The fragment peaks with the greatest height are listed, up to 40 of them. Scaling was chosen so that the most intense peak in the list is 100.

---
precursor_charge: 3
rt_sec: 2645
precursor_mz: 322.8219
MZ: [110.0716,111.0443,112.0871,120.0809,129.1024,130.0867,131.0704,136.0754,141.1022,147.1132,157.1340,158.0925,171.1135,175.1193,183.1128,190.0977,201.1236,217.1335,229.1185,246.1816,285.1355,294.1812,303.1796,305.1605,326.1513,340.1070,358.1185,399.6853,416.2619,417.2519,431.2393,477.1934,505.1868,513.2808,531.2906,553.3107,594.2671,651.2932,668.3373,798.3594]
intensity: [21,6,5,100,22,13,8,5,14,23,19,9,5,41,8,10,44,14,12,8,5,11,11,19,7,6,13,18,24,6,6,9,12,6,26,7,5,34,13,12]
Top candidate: APFGM[Dioxidation]HFK - 0.90
Modifications: dioxidation on M5 | Formula: C45H63N11O11S | Calculated monoisotopic mass: 965.4429 Da | Precursor error: +1.0 ppm | Matched intensity: 50% | Cleavages seen: 6 of 7 | Neutral mass: 965.444 Da
Explained peaks:
Imm-H: 110.07
Imm-F: 120.08
y1-H2O: 129.10
y1-NH3: 130.09
a2: 141.10
y1: 147.11
int(HF): 285.14
y2: 294.18
y5^2: 326.15
int(GM[Dioxidation]H): 358.12
y6^2: 399.69
y3: 431.24
int(FGM[Dioxidation]H): 505.19
y4: 594.27
y5: 651.29
y6: 798.36

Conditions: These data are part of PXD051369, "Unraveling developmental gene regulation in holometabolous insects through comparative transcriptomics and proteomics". Taxon: Bombyx mori. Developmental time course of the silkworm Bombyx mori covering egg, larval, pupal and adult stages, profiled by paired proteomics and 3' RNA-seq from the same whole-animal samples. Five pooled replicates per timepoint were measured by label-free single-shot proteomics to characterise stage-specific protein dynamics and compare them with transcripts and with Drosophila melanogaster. Experimental condition: material: whole animal; time: egg, freshly laid (white); stage: egg. Enzyme used for proteolysis: trypsin. The instrument in this experiment was Orbitrap Exploris 480; ions were fragmented by HCD.